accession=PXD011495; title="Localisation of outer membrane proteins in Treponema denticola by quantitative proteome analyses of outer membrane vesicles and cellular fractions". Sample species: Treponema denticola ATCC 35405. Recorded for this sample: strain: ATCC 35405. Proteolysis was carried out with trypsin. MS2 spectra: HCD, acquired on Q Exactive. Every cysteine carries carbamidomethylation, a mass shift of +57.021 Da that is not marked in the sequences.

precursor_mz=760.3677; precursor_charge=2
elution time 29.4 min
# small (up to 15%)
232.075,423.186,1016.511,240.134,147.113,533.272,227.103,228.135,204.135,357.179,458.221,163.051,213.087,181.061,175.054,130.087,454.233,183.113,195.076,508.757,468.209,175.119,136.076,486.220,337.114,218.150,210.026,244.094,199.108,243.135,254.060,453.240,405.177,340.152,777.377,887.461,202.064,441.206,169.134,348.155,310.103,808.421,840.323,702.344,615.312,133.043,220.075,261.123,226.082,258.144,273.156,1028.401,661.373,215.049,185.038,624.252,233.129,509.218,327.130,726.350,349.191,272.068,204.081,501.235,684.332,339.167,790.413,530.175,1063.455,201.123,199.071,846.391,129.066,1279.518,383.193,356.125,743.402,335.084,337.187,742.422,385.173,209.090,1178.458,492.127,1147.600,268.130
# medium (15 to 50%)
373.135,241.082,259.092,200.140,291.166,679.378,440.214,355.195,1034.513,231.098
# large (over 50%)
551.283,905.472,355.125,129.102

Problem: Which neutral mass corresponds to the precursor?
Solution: That works out to 1518.721 Da: (m/z − 1.00728) × 2.

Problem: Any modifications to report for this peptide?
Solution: No.

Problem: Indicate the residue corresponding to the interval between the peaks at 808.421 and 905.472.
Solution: It works out to 97.051, which fits proline (P) (residue mass 97.053).

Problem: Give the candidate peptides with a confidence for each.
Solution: {"EENIEPEKPYSGK": "99%"}

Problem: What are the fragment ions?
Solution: 147.113 -> y(1), 204.135 -> y(2), 291.166 -> y(3), 454.233 -> y(4), 551.283 -> y(5), 679.378 -> y(6), 808.421 -> y(7), 905.472 -> y(8), 453.240 -> y(8)++, 1034.513 -> y(9), 1147.600 -> y(10), 259.092 -> b(2), 373.135 -> b(3), 486.220 -> b(4), 129.102 -> y(1)-H2O, 130.087 -> y(1)-NH3, 273.156 -> y(3)-H2O, 533.272 -> y(5)-H2O, 661.373 -> y(6)-H2O, 790.413 -> y(7)-H2O, 887.461 -> y(8)-H2O, 1016.511 -> y(9)-H2O, 508.757 -> y(9)-H2O++, 241.082 -> b(2)-H2O, 355.125 -> b(3)-H2O, 468.209 -> b(4)-H2O, 231.098 -> a(2), 458.221 -> a(4), 199.108 -> internal-EP-CO, 200.140 -> internal-NI-CO, 209.090 -> internal-EP-H2O, 226.082 -> internal-EN-H2O, 227.103 -> internal-EP, 228.135 -> internal-NI, 233.129 -> internal-PY-CO, 240.134 -> internal-EK-H2O, 243.135 -> internal-IE, 244.094 -> internal-EN, 258.144 -> internal-EK, 261.123 -> internal-PY, 337.187 -> internal-PEK-H2O, 339.167 -> internal-ENI-H2O, 348.155 -> internal-PYS, 355.195 -> internal-PEK, 357.179 -> internal-ENI, 405.177 -> internal-PYSG, 615.312 -> internal-PEKPY, 702.344 -> internal-PEKPYS, 136.076 -> imm Y

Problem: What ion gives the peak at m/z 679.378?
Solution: m/z 679.378 corresponds to y(6), i.e. the last 6 residues (KPYSGK), charge 1+.

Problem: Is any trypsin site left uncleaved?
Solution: No site was missed.

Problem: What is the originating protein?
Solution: HicB family protein (TDE_2214, Q73KK4), residues 58 to 70.